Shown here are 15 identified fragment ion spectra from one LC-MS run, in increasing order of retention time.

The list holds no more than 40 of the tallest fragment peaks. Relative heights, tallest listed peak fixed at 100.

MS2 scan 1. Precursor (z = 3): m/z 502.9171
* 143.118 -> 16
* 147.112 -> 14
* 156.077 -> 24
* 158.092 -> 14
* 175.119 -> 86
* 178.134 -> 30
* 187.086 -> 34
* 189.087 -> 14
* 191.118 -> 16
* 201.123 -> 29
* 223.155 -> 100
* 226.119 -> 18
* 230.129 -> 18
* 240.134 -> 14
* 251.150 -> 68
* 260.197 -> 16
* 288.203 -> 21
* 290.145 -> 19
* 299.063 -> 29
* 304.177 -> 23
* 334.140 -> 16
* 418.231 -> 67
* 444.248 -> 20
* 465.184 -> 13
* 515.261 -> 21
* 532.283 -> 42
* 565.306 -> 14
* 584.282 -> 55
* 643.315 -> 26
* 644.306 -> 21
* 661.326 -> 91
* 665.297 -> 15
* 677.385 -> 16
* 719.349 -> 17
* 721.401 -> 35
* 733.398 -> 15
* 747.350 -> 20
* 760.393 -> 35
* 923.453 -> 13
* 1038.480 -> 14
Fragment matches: 175.12: y1; 290.15: y2; 532.28: y4; 661.33: y5; 760.39: y6; 923.45: y7; 1038.48: y8; 251.15: b2; 584.28: b5; 747.35: b6; 158.09: y1-NH3; 515.26: y4-NH3; 643.32: y5-H2O; 644.31: y5-NH3; 304.18: b3-H2O; 223.16: a2; 719.35: a6; 334.14: int. AFD
Proposed peptide: HIAFDYVENKDR
Assignment confidence: almost certain, 99%
Molecular formula: C67H99N19O21 | Theoretical neutral mass: 1505.7263 Da | Intensity explained: 58% | Backbone bonds with an ion: 8 of 11 | Species: Madurella mycetomatis | Order not fixed by the main ion series: H1-I2, A3-F4, N9-K10

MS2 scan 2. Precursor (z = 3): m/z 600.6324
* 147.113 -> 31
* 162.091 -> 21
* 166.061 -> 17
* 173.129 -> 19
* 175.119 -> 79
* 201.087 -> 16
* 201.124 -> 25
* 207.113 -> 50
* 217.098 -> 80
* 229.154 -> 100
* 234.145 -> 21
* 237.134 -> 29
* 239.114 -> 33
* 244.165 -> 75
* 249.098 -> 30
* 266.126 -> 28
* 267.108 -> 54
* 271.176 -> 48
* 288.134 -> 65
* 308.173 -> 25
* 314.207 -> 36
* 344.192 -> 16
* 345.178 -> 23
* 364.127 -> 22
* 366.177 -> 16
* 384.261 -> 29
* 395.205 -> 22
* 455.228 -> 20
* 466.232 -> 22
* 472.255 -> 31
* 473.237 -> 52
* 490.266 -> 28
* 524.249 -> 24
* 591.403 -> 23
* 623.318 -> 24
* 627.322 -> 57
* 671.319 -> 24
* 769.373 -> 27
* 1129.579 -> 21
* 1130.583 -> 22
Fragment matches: 147.11: y1; 234.15: y2; 490.27: y4; 627.32: y5; 1129.58: y9; 671.32: b6; 344.19: y3-H2O; 345.18: y3-NH3; 472.26: y4-H2O; 473.24: y4-NH3; 217.10: b2-H2O; 288.13: b3-H2O; 207.11: a2; 308.17: int. AVH; 366.18: int. VHE; 395.21: int. SAVH; 1130.58: y9 iso1
Proposed peptide: FSAVHEFQNLHQQSK
Assignment confidence: highly likely, 90%
Molecular formula: C80H118N24O24 | Theoretical neutral mass: 1798.8751 Da | Intensity explained: 42% | Backbone bonds with an ion: 5 of 14 | Species: Madurella mycetomatis | Order not fixed by the main ion series: F1-E6, F7-L10

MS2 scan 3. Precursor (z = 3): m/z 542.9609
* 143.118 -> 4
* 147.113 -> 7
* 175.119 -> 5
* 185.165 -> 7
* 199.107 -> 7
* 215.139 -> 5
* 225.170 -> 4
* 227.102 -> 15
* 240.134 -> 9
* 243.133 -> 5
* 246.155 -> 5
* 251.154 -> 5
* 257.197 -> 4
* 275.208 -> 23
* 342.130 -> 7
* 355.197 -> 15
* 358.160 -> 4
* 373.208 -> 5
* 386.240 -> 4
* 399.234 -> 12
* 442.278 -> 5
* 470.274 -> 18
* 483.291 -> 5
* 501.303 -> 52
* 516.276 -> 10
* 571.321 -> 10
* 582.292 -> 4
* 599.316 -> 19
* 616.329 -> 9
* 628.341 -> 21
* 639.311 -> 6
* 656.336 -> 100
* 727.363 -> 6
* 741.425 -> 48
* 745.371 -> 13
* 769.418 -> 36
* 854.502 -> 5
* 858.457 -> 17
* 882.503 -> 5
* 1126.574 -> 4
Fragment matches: 147.11: y1; 275.21: y2; 501.30: y4; 251.15: y4^2+; 616.33: y5; 745.37: y6; 858.46: y7; 399.23: b3; 470.27: b4; 599.32: b5; 656.34: b6; 769.42: b7; 882.50: b8; 1126.57: b10; 257.20: y2-H2O; 386.24: y3-H2O; 483.29: y4-H2O; 727.36: y6-H2O; 582.29: b5-NH3; 639.31: b6-NH3; 442.28: a4; 571.32: a5; 628.34: a6; 741.43: a7; 199.11: int. PE-CO; 215.14: int. LE-CO; 227.10: int. PE; 243.13: int. LE; 342.13: int. EDP; 355.20: int. PEK; 358.16: int. LED
Proposed peptide: RLEAEGILEDPEKK
Assignment confidence: almost certain, 99%
Molecular formula: C70H119N19O25 | Theoretical neutral mass: 1625.8625 Da | Intensity explained: 90% | Backbone bonds with an ion: 10 of 13 | Species: Madurella mycetomatis | Order not fixed by the main ion series: R1-E3, P11-E12

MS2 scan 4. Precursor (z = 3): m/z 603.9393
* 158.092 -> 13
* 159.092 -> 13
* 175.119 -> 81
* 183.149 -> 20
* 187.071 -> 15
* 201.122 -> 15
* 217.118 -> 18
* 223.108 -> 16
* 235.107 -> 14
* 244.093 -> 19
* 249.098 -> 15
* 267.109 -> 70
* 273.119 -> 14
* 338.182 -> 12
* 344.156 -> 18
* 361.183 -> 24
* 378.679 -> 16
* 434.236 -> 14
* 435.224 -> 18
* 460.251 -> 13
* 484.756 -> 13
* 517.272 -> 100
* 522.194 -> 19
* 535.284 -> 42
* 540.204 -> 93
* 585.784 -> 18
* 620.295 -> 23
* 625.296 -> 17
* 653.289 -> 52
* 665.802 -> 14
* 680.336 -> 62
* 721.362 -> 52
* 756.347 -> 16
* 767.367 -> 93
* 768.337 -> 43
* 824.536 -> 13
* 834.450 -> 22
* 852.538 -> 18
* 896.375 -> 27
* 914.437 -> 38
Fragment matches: 175.12: y1; 361.18: y3; 460.25: y4; 517.27: y5; 680.34: y6; 767.37: y7; 914.44: y8; 267.11: b2; 540.20: b5; 653.29: b6; 896.38: b8; 158.09: y1-NH3; 273.12: y2-NH3; 344.16: y3-NH3; 249.10: b2-H2O; 522.19: b5-H2O; 625.30: a6; 187.07: int. AD; 235.11: int. FS; 244.09: int. DQ
Proposed peptide: HETGDIDQFSYGVADR
Assignment confidence: almost certain, 99%
Molecular formula: C77H112N22O29 | Theoretical neutral mass: 1808.7966 Da | Intensity explained: 66% | Backbone bonds with an ion: 10 of 15 | Species: Madurella mycetomatis | Order not fixed by the main ion series: H1-E2, T3-D5, D7-Q8, A14-D15

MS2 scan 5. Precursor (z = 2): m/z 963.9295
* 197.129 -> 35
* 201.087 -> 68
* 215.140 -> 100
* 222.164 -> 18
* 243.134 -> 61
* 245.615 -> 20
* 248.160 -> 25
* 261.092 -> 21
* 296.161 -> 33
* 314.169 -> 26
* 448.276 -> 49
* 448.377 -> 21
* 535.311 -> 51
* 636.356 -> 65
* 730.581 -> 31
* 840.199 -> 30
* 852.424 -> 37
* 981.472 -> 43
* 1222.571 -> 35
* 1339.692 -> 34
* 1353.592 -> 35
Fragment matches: 248.16: y2; 448.28: y4; 535.31: y5; 636.36: y6; 852.42: y8; 981.47: y9; 1353.59: y12; 243.13: b2; 314.17: b3; 296.16: b3-H2O; 215.14: a2; 201.09: int. AE; 261.09: int. EM
Proposed peptide: ELAEMDQEETDTSSLTK
Assignment confidence: almost certain, 99%
Molecular formula: C77H127N19O36S | Theoretical neutral mass: 1925.8412 Da | Intensity explained: 73% | Backbone bonds with an ion: 9 of 16 | Species: Madurella mycetomatis | Order not fixed by the main ion series: E1-L2, E4-M5, D6-E8, T10-D11, S14-L15, T16-K17

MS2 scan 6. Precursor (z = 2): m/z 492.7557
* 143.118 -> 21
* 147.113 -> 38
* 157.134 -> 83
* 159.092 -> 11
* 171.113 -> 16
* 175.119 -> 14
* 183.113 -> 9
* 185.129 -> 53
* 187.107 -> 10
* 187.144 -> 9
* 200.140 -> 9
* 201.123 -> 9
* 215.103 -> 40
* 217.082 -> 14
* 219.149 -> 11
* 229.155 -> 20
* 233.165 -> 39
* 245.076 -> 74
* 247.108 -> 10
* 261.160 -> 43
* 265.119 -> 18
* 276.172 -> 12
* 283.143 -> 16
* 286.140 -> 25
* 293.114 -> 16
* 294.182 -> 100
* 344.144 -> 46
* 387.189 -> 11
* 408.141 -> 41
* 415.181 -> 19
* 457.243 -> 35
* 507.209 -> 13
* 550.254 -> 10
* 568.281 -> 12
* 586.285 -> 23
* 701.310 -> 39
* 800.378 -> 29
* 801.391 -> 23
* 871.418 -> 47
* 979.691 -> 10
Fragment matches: 147.11: y1; 294.18: y2; 457.24: y3; 586.29: y4; 701.31: y5; 800.38: y6; 871.42: y7; 185.13: b2; 276.17: y2-H2O; 568.28: y4-H2O; 157.13: a2; 143.12: int. AV-CO; 171.11: int. AV; 187.11: int. VD-CO; 215.10: int. VD; 217.08: int. DE-CO; 245.08: int. DE; 265.12: int. EY-CO; 286.14: int. AVD; 293.11: int. EY; 344.14: int. VDE; 408.14: int. DEY; 415.18: int. AVDE; 507.21: int. VDEY
Proposed peptide: IAVDEYFK
Assignment confidence: almost certain, 99%
Molecular formula: C47H69N9O14 | Theoretical neutral mass: 983.4964 Da | Intensity explained: 76% | Backbone bonds with an ion: 7 of 7 | Species: Madurella mycetomatis | Order not fixed by the main ion series: none

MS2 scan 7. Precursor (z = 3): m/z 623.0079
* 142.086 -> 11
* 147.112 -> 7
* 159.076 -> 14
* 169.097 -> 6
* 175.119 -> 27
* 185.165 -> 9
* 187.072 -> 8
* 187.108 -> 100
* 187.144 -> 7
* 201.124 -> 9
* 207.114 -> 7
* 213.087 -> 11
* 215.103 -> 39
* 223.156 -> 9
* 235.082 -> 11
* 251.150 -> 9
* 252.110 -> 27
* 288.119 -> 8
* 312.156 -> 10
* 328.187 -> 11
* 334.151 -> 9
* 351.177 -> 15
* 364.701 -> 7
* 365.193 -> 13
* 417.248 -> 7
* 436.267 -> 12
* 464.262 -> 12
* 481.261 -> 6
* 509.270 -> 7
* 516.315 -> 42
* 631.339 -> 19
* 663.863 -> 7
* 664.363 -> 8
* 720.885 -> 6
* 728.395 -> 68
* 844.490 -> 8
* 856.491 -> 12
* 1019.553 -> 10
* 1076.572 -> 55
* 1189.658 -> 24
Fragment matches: 175.12: y1; 417.25: y3; 516.32: y4; 631.34: y5; 728.40: y6; 364.70: y6^2+; 856.49: y7; 1019.55: y8; 1076.57: y9; 1189.66: y10; 663.86: y11^2+; 720.89: y12^2+; 215.10: b2; 328.19: b3; 187.11: a2; 213.09: int. PD; 223.16: int. HL-CO; 251.15: int. HL; 252.11: int. NH; 312.16: int. PDV; 351.18: int. VNH; 365.19: int. NHL; 464.26: int. LVNH; 664.36: y11^2+ iso1
Proposed peptide: DVLVNHLGYKPDVLER
Assignment confidence: almost certain, 99%
Molecular formula: C84H135N23O25 | Theoretical neutral mass: 1865.9999 Da | Intensity explained: 80% | Backbone bonds with an ion: 13 of 15 | Species: Madurella mycetomatis | Order not fixed by the main ion series: D1-V2, L14-E15

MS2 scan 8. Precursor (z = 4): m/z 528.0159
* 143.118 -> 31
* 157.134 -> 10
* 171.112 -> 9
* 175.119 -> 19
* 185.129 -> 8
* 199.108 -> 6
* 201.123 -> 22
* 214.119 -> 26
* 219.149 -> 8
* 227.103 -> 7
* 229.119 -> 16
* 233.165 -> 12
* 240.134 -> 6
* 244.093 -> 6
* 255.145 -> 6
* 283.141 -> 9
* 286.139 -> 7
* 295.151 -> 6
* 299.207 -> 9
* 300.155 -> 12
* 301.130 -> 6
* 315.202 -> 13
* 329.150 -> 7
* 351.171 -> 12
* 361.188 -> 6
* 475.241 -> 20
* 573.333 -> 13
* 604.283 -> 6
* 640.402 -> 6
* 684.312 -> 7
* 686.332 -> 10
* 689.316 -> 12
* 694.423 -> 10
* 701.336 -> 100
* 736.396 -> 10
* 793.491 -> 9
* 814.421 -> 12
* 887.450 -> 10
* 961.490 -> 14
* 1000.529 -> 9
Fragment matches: 175.12: y1; 475.24: y3; 604.28: y4; 701.34: y5; 351.17: y5^2+; 814.42: y6; 961.49: y7; 689.32: b6; 295.15: y2-NH3; 684.31: y5-NH3; 300.16: b3-NH3; 199.11: int. PE-CO; 214.12: int. VGG; 227.10: int. PE; 244.09: int. DQ; 301.13: int. YH; 361.19: int. FVGG
Proposed peptide: STKDQEFVGGVFLPEYHR
Assignment confidence: highly likely, 90%
Molecular formula: C96H141N25O29 | Theoretical neutral mass: 2108.0327 Da | Intensity explained: 53% | Backbone bonds with an ion: 7 of 17 | Species: Madurella mycetomatis | Order not fixed by the main ion series: S1-E6, F7-V11, Y16-H17

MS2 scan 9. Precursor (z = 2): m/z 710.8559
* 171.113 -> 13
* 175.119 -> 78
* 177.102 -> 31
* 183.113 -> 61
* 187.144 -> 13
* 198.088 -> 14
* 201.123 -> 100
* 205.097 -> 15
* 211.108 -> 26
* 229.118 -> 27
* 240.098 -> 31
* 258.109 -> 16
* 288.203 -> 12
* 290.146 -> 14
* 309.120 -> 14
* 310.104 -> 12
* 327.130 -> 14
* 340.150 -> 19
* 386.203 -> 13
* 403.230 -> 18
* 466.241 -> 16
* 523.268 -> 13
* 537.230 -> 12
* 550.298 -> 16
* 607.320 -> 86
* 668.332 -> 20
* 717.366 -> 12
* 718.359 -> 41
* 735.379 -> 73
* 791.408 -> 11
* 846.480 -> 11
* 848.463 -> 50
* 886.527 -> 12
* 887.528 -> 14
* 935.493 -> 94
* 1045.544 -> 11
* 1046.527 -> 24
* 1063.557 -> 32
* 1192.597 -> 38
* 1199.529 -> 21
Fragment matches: 175.12: y1; 290.15: y2; 403.23: y3; 550.30: y4; 607.32: y5; 735.38: y6; 848.46: y7; 935.49: y8; 1063.56: y9; 1192.60: y10; 229.12: b2; 386.20: y3-NH3; 717.37: y6-H2O; 718.36: y6-NH3; 1045.54: y9-H2O; 1046.53: y9-NH3; 211.11: b2-H2O; 340.15: b3-H2O; 668.33: b6-H2O; 201.12: a2; 177.10: int. GF-CO; 205.10: int. GF; 240.10: int. EQ-H2O; 258.11: int. EQ
Proposed peptide: EVEQSLQGFLDR
Assignment confidence: almost certain, 99%
Molecular formula: C61H97N17O22 | Theoretical neutral mass: 1419.6994 Da | Intensity explained: 77% | Backbone bonds with an ion: 10 of 11 | Species: Madurella mycetomatis | Order not fixed by the main ion series: E1-V2

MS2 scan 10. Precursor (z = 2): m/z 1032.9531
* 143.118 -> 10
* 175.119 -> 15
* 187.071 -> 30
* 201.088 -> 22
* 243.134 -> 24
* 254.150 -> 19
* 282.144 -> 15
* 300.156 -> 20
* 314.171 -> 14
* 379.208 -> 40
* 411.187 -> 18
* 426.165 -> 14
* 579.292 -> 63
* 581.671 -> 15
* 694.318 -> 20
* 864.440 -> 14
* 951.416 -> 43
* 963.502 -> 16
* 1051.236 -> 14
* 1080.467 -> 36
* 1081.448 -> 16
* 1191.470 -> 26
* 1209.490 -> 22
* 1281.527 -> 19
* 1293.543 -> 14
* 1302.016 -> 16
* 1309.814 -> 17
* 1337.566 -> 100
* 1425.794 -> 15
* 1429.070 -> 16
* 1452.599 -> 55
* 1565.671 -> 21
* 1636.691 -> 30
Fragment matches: 175.12: y1; 379.21: y3; 579.29: y5; 694.32: y6; 951.42: y9; 1080.47: y10; 1209.49: y11; 1337.57: y13; 1452.60: y14; 1565.67: y15; 1636.69: y16; 187.07: b2; 300.16: b3; 282.14: b3-H2O; 411.19: b4-H2O; 201.09: int. EA; 243.13: int. IE; 314.17: int. IEA
Proposed peptide: EGIEALDGAEEGAEDAEFGR
Assignment confidence: almost certain, 99%
Molecular formula: C85H129N23O37 | Theoretical neutral mass: 2063.8920 Da | Intensity explained: 71% | Backbone bonds with an ion: 13 of 19 | Species: Madurella mycetomatis | Order not fixed by the main ion series: E1-G2, G8-A9, G12-E14, A16-E17, F18-G19

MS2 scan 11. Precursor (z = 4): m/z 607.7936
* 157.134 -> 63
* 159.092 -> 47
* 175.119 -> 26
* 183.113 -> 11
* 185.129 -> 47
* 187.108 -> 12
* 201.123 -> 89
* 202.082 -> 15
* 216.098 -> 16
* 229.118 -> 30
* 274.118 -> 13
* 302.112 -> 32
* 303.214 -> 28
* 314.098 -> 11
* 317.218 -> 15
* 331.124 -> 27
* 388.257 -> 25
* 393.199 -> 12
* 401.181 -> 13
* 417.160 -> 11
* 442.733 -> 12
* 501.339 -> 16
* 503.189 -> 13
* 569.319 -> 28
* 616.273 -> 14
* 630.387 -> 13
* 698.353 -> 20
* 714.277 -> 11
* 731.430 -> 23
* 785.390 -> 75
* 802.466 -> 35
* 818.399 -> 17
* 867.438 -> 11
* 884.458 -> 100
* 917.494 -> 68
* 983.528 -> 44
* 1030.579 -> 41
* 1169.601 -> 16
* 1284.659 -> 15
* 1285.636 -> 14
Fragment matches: 175.12: y1; 303.21: y2; 569.32: y4; 698.35: y5; 785.39: y6; 393.20: y6^2+; 884.46: y7; 442.73: y7^2+; 983.53: y8; 1169.60: y9; 229.12: b2; 616.27: b5; 867.44: y7-NH3; 714.28: b6-NH3; 201.12: a2; 187.11: int. VS; 202.08: int. SN; 216.10: int. SQ; 274.12: int. WD-CO; 302.11: int. WD; 331.12: int. SQD; 401.18: int. WDV; 503.19: int. SNWD; 159.09: imm. W
Proposed peptide: DLSNWDVVSQDWVVSEHEKR
Assignment confidence: almost certain, 99%
Molecular formula: C106H158N30O36 | Theoretical neutral mass: 2427.1455 Da | Intensity explained: 62% | Backbone bonds with an ion: 10 of 19 | Species: Madurella mycetomatis | Order not fixed by the main ion series: D1-L2, S3-W5, D6-D11, H17-E18
Probably co-isolated: ALLDATEIAGLK, charge 2, m/z 607.85; its peaks: 185.13: b2; 317.22: y3; 388.26: y4; 501.34: y5; 630.39: y6; 731.43: y7; 802.47: y8; 917.49: y9; 1030.58: y10

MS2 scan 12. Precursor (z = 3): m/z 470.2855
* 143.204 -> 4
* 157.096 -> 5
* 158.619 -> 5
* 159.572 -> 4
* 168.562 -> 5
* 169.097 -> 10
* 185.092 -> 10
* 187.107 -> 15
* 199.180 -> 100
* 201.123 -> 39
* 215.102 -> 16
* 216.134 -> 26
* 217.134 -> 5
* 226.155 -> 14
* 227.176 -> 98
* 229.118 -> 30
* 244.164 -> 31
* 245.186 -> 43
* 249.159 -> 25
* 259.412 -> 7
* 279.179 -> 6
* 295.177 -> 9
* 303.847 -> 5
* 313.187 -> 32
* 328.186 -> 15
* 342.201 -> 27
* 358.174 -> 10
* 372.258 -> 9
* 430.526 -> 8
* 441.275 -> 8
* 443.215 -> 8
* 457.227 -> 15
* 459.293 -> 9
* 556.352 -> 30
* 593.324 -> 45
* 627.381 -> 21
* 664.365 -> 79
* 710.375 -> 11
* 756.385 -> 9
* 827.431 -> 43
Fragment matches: 244.16: y2; 372.26: y3; 459.29: y4; 556.35: y5; 627.38: y6; 215.10: b2; 328.19: b3; 441.28: b4; 226.16: y2-H2O; 187.11: a2
Proposed peptide: VDIIDLLAPSKPK
Assignment confidence: almost certain, 99%
Molecular formula: C65H113N15O19 | Theoretical neutral mass: 1407.8337 Da | Intensity explained: 19% | Backbone bonds with an ion: 8 of 12 | Species: Madurella mycetomatis | Order not fixed by the main ion series: V1-D2, D5-L7, P12-K13

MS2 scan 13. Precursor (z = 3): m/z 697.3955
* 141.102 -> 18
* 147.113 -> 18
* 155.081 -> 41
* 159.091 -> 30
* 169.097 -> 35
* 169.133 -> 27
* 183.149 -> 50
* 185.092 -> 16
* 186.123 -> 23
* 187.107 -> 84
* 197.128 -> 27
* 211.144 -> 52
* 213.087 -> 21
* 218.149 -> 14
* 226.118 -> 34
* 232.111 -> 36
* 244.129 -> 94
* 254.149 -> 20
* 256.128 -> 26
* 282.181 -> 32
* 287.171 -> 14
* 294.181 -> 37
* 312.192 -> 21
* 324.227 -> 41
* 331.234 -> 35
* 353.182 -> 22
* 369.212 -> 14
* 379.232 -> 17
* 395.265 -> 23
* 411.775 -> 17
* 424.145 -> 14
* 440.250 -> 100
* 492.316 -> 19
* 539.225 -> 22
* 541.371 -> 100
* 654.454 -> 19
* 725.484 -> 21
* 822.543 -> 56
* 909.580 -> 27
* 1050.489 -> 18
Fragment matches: 147.11: y1; 218.15: y2; 331.23: y3; 541.37: y5; 654.45: y6; 725.48: y7; 822.54: y8; 411.78: y8^2+; 909.58: y9; 186.12: b2; 287.17: b3; 169.10: b2-NH3; 1050.49: b10-H2O; 256.13: int. SPA; 282.18: int. PAL; 324.23: int. LPI; 369.21: int. ISPA; 379.23: int. PALP; 395.27: int. ALPI; 492.32: int. PALPI; 159.09: imm. W
Proposed peptide: GKTPQPDWGTISPALPILAK
Assignment confidence: almost certain, 99%
Molecular formula: C97H156N24O27 | Theoretical neutral mass: 2089.1572 Da | Intensity explained: 45% | Backbone bonds with an ion: 10 of 19 | Species: Madurella mycetomatis | Order not fixed by the main ion series: G1-K2, P4-I11, P16-I17

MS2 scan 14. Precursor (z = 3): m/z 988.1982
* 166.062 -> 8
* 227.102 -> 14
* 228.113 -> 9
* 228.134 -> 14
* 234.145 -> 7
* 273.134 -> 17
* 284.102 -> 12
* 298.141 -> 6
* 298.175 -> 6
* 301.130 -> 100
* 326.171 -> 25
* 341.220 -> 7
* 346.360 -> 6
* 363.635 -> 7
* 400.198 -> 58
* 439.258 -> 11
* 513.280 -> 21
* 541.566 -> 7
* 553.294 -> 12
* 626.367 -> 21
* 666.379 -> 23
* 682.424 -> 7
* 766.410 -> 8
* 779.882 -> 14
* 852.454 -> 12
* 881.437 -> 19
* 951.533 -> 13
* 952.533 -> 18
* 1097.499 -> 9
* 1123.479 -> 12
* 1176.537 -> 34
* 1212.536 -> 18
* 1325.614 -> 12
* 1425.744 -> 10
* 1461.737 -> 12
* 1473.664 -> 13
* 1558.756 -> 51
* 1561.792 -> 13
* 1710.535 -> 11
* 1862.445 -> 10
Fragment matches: 234.15: y2; 1123.48: y10; 1558.76: y14; 779.88: y14^2+; 301.13: b2; 400.20: b3; 513.28: b4; 626.37: b5; 852.45: b7; 951.53: b8; 273.13: a2; 227.10: int. PE; 228.13: int. LN; 326.17: int. PEV; 341.22: int. LNI; 439.26: int. LPEV; 553.29: int. PEVLN; 666.38: int. PEVLNI
Proposed peptide: YHVLLPEVLNILPPIKDSQDSEDLSK
Assignment confidence: highly likely, 90%
Molecular formula: C134H216N32O43 | Theoretical neutral mass: 2961.5699 Da | Intensity explained: 63% | Backbone bonds with an ion: 9 of 25 | Species: Madurella mycetomatis | Order not fixed by the main ion series: Y1-H2, P6-E7, L9-L12, P13-K16, D17-L24, S25-K26

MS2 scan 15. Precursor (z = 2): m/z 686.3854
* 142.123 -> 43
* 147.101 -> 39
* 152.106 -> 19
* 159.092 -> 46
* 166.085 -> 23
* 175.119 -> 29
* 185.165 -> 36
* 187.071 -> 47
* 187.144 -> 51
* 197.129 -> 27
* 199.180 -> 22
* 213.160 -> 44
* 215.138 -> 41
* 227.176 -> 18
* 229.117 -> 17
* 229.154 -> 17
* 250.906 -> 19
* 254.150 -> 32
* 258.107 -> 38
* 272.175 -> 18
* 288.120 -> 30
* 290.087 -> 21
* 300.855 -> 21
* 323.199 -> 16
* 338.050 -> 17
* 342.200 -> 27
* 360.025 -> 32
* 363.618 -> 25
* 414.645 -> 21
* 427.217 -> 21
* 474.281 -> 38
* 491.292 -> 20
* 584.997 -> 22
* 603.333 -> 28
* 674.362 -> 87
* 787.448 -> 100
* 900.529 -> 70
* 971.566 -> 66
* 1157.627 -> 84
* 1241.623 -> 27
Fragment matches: 175.12: y1; 474.28: y3; 674.36: y5; 787.45: y6; 900.53: y7; 971.57: y8; 1157.63: y10; 215.14: b2; 197.13: b2-H2O; 254.15: b3-H2O; 187.14: a2; 187.07: int. GE; 199.18: int. LL-CO; 227.18: int. LL; 258.11: int. GEA; 288.12: int. TGE; 159.09: imm. W
Proposed peptide: LTGEALLAEWLR
Assignment confidence: almost certain, 99%
Molecular formula: C63H102N16O18 | Theoretical neutral mass: 1370.7558 Da | Intensity explained: 59% | Backbone bonds with an ion: 7 of 11 | Species: Madurella mycetomatis | Order not fixed by the main ion series: L1-T2, G3-E4, A8-E9, W10-L11

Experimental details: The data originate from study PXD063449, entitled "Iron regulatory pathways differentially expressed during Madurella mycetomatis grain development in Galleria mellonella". Sample: Madurella mycetomatis. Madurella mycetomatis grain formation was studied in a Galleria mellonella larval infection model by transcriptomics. Experimental condition: strain: MM55; material: mycelia; treatment: iron limitation; time: 7 days; medium: iron-deplete yeast nitrogen base with glucose and glutamine, pH 6.5; extract: SDS lysate, FASP tryptic digest. Cleaved with trypsin. For these measurements the instrument was Q Exactive and fragmentation was done by HCD.